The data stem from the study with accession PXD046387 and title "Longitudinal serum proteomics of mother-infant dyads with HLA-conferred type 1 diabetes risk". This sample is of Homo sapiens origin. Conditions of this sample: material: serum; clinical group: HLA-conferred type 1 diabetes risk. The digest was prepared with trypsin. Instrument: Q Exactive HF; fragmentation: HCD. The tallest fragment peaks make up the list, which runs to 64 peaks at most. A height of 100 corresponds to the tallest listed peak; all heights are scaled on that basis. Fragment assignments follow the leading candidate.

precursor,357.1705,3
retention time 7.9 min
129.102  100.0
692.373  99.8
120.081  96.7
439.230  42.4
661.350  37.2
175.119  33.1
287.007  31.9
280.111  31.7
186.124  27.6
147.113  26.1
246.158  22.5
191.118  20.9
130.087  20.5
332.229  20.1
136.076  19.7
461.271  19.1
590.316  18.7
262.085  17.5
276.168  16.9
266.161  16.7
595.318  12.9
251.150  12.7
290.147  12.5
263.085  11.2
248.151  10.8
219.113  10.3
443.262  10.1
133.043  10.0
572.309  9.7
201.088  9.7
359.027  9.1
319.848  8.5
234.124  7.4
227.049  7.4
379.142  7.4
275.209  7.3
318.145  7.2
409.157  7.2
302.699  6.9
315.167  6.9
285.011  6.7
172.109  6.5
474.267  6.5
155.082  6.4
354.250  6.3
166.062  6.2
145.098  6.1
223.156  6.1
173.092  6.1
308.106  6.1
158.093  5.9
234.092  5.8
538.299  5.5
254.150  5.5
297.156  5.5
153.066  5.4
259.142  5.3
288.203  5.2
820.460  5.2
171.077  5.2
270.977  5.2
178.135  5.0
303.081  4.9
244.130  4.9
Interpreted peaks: 147.113 -> y1 +K | 275.209 -> y2 +K | 332.229 -> y3 +G | 461.271 -> y4 +E | 590.316 -> y5 +E | 661.350 -> y6 +A | 262.085 -> b2 +TC(+57.02) | 409.157 -> b3 +F | 129.102 -> y1-H2O | 130.087 -> y1-NH3 | 443.262 -> y4-H2O | 572.309 -> y5-H2O | 234.092 -> a2 | 297.156 -> internal-EGK-H2O | 315.167 -> internal-EGK | 379.142 -> internal-C(+57.02)FA | 120.081 -> Imm-F | 133.043 -> Imm-C(cam)
Peptide matches:
1. TC(+57.02)FAEEGKK (99%)
Formula: C45H72N12O16S; Monoisotopic mass: 1068.4910 Da; Explained intensity: 41%; Backbone bonds with an ion: 7 of 8; Source protein: Albumin (ALB, P02768); Location: 590-598; Organism: Homo sapiens; Cleavage: one end was not made by the enzyme